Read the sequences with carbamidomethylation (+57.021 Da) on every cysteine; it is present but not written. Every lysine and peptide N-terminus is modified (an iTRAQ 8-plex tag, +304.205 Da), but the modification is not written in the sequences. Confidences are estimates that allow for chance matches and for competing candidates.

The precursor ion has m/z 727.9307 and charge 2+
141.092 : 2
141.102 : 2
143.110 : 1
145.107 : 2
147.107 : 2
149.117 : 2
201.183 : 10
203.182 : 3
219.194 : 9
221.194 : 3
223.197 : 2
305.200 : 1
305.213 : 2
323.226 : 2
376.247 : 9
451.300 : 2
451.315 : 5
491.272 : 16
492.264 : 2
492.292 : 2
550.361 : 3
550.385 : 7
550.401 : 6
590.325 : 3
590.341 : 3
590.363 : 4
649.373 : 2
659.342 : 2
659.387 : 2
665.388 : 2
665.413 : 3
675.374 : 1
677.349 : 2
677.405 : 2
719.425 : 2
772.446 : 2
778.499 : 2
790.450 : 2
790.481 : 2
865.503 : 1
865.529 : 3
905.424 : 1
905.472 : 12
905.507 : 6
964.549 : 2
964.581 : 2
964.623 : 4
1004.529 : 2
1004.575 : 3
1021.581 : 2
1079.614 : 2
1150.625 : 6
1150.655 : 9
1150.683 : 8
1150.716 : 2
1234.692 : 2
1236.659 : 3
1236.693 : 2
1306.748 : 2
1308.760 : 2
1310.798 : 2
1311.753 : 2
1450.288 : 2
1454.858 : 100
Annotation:
  451.315 y1 +K
  550.385 y2 +V
  665.413 y3 +D
  778.499 y4 +I
  865.529 y5 +S
  964.581 y6 +V
  1079.614 y7 +D
  376.247 b1 +A
  491.272 b2 +D
  590.341 b3 +V
  790.450 b5 +SI
  905.472 b6 +D
  1004.575 b7 +V
  772.446 b5-H2O
  719.425 parent-NH3 2+
  1454.858 parent
  305.213 intact tag
Ranking:
1. ADVSIDVK (0.99)
Molecular formula: C50[13C]14H111N15[15N]2O20
Intensity explained: 56%
Neutral mass: 1453.847 Da
Order taken from the database: none

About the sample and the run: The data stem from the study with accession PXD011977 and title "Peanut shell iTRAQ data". Derived from Arachis hypogaea. The sample: run type: fraction series; material: shell; extract: high-pH reversed-phase peptide fraction; itraq channels: mixed treatment conditions. Enzyme: trypsin. Instrument: TripleTOF 5600.